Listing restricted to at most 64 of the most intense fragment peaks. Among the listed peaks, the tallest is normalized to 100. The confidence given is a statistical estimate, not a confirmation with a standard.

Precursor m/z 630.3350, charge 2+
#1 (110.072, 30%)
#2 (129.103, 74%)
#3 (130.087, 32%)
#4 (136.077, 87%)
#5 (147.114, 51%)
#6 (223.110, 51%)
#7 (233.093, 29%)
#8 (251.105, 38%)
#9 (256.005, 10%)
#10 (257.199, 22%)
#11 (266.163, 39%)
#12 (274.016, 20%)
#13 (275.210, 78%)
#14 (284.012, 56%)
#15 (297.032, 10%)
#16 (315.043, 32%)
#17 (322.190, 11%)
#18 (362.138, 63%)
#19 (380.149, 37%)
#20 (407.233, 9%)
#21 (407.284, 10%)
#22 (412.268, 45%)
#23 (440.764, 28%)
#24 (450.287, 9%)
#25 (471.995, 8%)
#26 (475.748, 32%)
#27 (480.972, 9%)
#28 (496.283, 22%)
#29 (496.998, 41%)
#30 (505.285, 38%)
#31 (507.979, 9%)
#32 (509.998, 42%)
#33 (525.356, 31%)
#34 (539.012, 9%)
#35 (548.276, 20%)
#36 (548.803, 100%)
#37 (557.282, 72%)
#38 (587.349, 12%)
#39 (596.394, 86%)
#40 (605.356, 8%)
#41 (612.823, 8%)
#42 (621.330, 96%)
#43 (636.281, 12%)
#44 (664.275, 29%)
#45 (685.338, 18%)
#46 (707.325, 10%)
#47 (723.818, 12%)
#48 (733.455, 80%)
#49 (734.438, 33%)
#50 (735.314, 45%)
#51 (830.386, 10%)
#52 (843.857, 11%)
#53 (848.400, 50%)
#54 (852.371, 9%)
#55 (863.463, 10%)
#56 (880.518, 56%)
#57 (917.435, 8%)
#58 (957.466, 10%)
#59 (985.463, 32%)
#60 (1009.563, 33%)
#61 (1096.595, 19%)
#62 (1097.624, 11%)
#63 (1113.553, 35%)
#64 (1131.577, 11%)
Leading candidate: YSEFHALHKK
Estimated confidence: high, 99%
Theoretical neutral mass: 1258.6459 Da; Error: +7.6 ppm; Matched intensity: 78%; Observed mass: 1258.655 Da; Stretches of unproven order: none
Fragment ions: 548.803 y9^2; 621.330 parent-H2O^2; 136.077 Y immonium; 596.394 y5; 733.455 y6; 275.210 y2; 129.103 y1-H2O; 557.282 b9^2; 362.138 b3-H2O; 880.518 y7; 147.114 y1; 223.110 a2; 848.400 b7; 735.314 b6; 412.268 y3; 266.163 int(HK); 505.285 y8^2; 251.105 b2; 380.149 b3; 1113.553 b9; 1009.563 y8; 985.463 b8; 130.087 y1-NH3; 525.356 y4; 110.072 H immonium; 664.275 b5; 233.093 b2-H2O; 440.764 y7^2; 257.199 y2-H2O; 496.283 y8-H2O^2; 548.276 b9-H2O^2; 1096.595 y9; 636.281 a5; 322.190 int(HAL); 957.466 a8; 830.386 b7-H2O; 707.325 a6; 450.287 int(ALHK)

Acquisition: Taxon: Homo sapiens. Enzyme: trypsin. Precursor fragmentation: HCD.